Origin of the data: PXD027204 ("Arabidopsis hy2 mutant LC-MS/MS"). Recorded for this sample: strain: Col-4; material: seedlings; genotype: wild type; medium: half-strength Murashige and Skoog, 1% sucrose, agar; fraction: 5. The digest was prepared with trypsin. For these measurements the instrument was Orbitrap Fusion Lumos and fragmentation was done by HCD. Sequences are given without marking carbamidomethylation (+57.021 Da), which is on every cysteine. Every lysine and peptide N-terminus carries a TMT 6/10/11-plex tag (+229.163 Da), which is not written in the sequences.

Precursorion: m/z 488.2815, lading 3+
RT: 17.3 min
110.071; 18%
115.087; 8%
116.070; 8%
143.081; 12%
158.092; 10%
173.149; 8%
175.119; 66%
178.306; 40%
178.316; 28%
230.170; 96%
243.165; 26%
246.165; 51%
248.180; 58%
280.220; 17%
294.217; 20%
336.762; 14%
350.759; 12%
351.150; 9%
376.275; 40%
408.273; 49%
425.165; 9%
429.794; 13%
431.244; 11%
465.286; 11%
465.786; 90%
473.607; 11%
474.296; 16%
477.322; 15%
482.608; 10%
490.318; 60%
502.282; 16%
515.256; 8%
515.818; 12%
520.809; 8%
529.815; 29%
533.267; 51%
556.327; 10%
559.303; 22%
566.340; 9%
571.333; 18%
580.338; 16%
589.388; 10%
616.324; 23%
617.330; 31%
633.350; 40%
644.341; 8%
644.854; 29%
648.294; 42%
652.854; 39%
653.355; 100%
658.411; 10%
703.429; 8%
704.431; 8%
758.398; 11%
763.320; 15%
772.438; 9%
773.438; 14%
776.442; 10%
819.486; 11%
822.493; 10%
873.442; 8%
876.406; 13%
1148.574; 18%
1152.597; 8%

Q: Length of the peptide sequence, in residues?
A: The peptide is 8 residues long.

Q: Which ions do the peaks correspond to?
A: 158.092 -> y1-NH3, 175.119 -> y1, 230.170 -> cleaved tag, 294.217 -> b1^2, 350.759 -> b2^2, 408.273 -> b3^2, 465.786 -> b4^2, 482.608 -> precursor-NH3^3, 515.256 -> y4-H2O, 520.809 -> b5-H2O^2, 529.815 -> b5^2, 533.267 -> y4, 571.333 -> b6-H2O^2, 580.338 -> b6^2, 644.854 -> b7^2, 648.294 -> y5, 763.320 -> y6, 876.406 -> y7

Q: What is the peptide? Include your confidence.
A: KIDDQTER - confident, 99%

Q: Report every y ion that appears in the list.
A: y1, y4, y5, y6 and y7.

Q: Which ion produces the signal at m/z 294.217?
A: Assignment for m/z 294.217: b1^2, i.e. the first residue (K), charge 2+.

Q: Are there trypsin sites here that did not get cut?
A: Uncut after K1; total 1.

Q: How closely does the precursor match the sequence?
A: Compared with the calculated m/z (488.2804), the error amounts to +2.3 ppm.